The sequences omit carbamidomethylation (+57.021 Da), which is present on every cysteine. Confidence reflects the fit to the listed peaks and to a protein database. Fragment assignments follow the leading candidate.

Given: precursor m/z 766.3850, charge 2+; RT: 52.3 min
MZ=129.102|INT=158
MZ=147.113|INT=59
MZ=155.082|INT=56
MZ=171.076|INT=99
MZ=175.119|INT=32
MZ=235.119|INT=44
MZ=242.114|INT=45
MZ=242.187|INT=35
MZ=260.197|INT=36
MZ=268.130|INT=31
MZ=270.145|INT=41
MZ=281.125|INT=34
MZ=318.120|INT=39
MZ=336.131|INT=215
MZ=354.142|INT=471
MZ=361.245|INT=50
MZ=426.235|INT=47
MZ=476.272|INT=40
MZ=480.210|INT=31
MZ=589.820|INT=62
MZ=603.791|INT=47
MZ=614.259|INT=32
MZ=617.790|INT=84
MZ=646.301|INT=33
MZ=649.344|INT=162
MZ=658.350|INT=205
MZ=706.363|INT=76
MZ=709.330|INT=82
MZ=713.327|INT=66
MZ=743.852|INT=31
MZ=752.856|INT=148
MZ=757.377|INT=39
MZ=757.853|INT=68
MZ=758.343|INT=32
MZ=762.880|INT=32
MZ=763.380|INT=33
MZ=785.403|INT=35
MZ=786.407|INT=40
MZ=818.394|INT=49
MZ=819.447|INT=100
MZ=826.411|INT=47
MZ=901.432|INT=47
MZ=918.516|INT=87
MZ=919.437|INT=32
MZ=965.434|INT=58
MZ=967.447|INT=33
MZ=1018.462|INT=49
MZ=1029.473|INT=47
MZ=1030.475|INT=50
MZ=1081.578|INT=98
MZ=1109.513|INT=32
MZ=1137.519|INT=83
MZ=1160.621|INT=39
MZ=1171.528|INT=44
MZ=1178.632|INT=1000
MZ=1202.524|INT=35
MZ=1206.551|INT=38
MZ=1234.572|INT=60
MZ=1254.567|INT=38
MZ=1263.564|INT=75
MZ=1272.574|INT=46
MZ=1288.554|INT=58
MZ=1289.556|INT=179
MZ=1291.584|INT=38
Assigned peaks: 129.102 y1-H2O | 147.113 y1 | 235.119 HP internal | 242.187 y2-H2O | 260.197 y2 | 336.131 b3-H2O | 354.142 b3 | 361.245 y3 | 476.272 y4 | 589.820 y10²⁺ | 614.259 b5 | 649.344 y11-H2O²⁺ | 658.350 y11²⁺ | 706.363 y6 | 713.327 b6 | 757.377 prec-H2O²⁺ | 819.447 y7 | 826.411 b7 | 918.516 y8 | 1081.578 y9 | 1160.621 y10-H2O | 1171.528 b10 | 1178.632 y10 | 1254.567 b11-H2O | 1272.574 b11
Assignment: SQ(+0.98)HPYVLTEDTLK
Match confidence: almost certain, 98%
Other possibilities: n/a
Monoisotopic mass: 1530.7566 Da
Matched intensity: 61%
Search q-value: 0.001
Order not shown by the fragments: S1-Q2, T8-E9

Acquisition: The sample originates from Homo sapiens. Protein cleavage by trypsin. MS instrument: Orbitrap Fusion Lumos | fragmentation: HCD.